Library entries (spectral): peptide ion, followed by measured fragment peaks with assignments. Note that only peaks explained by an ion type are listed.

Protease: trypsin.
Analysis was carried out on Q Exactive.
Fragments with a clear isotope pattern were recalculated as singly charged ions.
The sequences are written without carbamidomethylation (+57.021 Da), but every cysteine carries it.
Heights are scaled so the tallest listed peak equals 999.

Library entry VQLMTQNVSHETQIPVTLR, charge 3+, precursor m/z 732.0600
110.071 78 immonium H
175.118 156 y(1)
200.138 105 a(2)
211.107 370 b(2)-NH3
212.101 87 internal-TQ-H2O
225.098 58 internal-SH
228.133 999 b(2)
230.112 106 internal-TQ
341.216 237 b(3)
344.155 58 internal-TQN
389.249 66 y(3)
585.368 873 y(5)
698.449 147 y(6)
826.505 61 y(7)
975.498 71 y(17)-NH3²⁺
1056.599 104 y(9)
1193.656 224 y(10)
1280.684 326 y(11)
1493.796 89 y(13)
1604.823 102 y(14)-NH3
1722.903 304 y(15)
1967.031 532 y(17)
Posterior probability: 0.99

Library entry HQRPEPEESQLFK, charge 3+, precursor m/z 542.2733
101.071 184 immonium Q
102.055 56 immonium E
110.071 999 immonium H
120.080 591 immonium F
129.102 548 y(1)-H2O
130.086 432 y(1)-NH3
147.112 496 y(1)
199.107 57 internal-PE-CO
211.616 44 b(3)²⁺
216.097 50 internal-SQ
227.102 55 internal-PE
249.097 55 b(2)-NH3
266.124 60 b(2)
294.180 298 y(2)
356.142 60 internal-EPE
648.319 196 b(5)
874.412 211 b(7)
1003.454 308 b(8)
1072.470 197 b(9)-H2O
1090.488 431 b(9)
1200.531 312 b(10)-H2O
1218.547 535 b(10)
1624.796 602 prec
Posterior probability: 0.99

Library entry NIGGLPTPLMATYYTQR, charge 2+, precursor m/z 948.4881
136.075 55 immonium Y
171.113 189 internal-IG
175.118 85 y(1)
181.097 77 internal-PT-H2O
183.149 177 internal-LP-CO
199.107 151 internal-PT
200.139 999 a(2)
211.144 138 internal-LP
228.134 916 b(2)
268.127 54 b(3)-NH3
285.155 157 b(3)
314.182 78 a(4)
325.150 152 b(4)-NH3
342.177 940 b(4)
404.225 65 y(3)
427.266 389 a(5)
438.232 147 b(5)-NH3
455.259 138 b(5)
567.285 116 y(4)
730.347 105 y(5)
831.397 199 y(6)
902.433 257 y(7)
1033.473 268 y(8)
1146.551 55 y(9)
1243.608 740 y(10)
1441.709 979 y(12)
Posterior probability: 0.99

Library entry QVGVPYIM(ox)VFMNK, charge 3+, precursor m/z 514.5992
120.081 492 immonium F
129.102 999 y(1)-H2O
130.086 139 y(1)-NH3
136.075 640 immonium Y
147.113 204 y(1)
200.139 316 a(2)
233.128 588 internal-PY-CO
244.129 107 y(2)-NH3
261.123 414 internal-PY
261.155 377 y(2)
285.156 104 b(3)
366.213 456 b(4)-H2O
384.226 168 b(4)
392.194 136 y(3)
394.179 193 internal-M(ox)VF
539.262 440 y(4)
626.324 380 b(6)-H2O
638.330 253 y(5)
644.337 217 b(6)
721.367 258 y(6)-CH4SO
785.362 194 y(6)
898.446 246 y(7)
Posterior probability: 0.99

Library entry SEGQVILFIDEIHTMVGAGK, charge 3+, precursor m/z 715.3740
110.071 269 immonium H
120.080 695 immonium F
129.102 297 y(1)-H2O
130.086 111 y(1)-NH3
147.112 155 y(1)
185.164 321 internal-VI-CO
186.086 624 internal-GQ
189.086 934 a(2)
199.179 226 internal-IL-CO
204.133 254 y(2)
213.159 275 internal-VI
217.081 999 b(2)
227.174 254 internal-IL
233.164 408 internal-LF-CO
261.158 306 internal-LF
274.102 107 b(3)
275.170 123 y(3)
285.154 400 internal-GQV
332.191 328 y(4)
402.164 162 b(4)
663.344 235 y(7)
800.402 460 y(8)
913.488 186 y(9)
1157.556 120 y(11)
1158.563 135 y(11) 13C
1270.637 211 y(12)
1417.712 419 y(13)
1530.786 361 y(14)
1643.868 108 y(15)
Posterior probability: 0.99